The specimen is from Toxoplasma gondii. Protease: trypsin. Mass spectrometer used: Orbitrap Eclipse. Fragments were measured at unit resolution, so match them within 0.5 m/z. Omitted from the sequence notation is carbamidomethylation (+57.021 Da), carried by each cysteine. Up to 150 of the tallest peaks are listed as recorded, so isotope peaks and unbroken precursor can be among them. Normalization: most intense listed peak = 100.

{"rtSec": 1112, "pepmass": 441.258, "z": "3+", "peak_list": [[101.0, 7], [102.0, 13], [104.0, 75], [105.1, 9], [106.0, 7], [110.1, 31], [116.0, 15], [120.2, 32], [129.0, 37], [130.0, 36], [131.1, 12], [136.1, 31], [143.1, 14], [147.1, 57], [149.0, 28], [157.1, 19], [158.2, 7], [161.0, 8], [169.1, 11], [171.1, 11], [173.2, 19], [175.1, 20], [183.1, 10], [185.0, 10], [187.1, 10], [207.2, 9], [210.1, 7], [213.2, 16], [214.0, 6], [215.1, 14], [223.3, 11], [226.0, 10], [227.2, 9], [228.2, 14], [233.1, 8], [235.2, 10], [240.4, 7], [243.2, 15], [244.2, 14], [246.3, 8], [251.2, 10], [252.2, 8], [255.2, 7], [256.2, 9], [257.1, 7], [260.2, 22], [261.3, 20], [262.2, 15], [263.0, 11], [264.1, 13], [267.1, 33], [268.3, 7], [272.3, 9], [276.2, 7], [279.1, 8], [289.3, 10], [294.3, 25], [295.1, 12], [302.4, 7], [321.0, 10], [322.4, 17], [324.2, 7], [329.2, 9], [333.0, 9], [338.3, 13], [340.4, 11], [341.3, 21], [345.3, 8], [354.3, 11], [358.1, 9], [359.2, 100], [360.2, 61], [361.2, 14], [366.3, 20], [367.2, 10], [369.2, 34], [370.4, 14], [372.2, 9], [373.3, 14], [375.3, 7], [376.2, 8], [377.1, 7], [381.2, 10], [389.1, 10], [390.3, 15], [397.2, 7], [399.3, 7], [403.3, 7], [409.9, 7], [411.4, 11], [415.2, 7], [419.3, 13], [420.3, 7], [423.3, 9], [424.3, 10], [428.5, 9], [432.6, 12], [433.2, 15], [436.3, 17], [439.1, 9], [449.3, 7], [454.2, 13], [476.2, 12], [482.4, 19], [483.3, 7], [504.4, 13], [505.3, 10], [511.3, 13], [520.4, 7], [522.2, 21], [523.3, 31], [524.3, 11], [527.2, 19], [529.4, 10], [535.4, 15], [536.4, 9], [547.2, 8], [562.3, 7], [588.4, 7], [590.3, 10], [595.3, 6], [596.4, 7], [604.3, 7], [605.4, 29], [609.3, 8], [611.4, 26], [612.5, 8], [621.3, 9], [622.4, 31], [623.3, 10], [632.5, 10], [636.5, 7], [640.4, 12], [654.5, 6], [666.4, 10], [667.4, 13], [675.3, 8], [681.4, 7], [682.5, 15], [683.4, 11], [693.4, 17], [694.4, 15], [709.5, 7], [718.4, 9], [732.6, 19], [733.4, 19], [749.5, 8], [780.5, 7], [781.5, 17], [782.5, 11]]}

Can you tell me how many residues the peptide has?
It has 11 residues.

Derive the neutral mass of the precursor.
Take the m/z, subtract 1.00728, multiply what remains by 3, and you get 1320.752 Da.

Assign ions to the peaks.
immonium H = 110.1, a1 or y1-H2O = 129.0, y1 = 147.1, b2 = 256.2, y2 = 276.2, b3 = 369.2, y3 = 390.3, b4 = 482.4, b4 isotope = 483.3, y4 = 527.2, b10++ = 588.4, b5 = 611.4, b5 isotope = 612.5, y5 = 640.4, b6 = 682.5

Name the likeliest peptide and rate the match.
RVLIEAIHNEK (confidence 0.98)

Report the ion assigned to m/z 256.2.
Assignment for m/z 256.2: b2, i.e. the first 2 residues (RV), charge 1+.

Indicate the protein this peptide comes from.
Ribosomal protein RPL19 (RPL19, A0A125YMW1), residues 135 to 145.

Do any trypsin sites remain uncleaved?
n = 1; after R1.

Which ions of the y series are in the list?
y1, y2, y3, y4 and y5.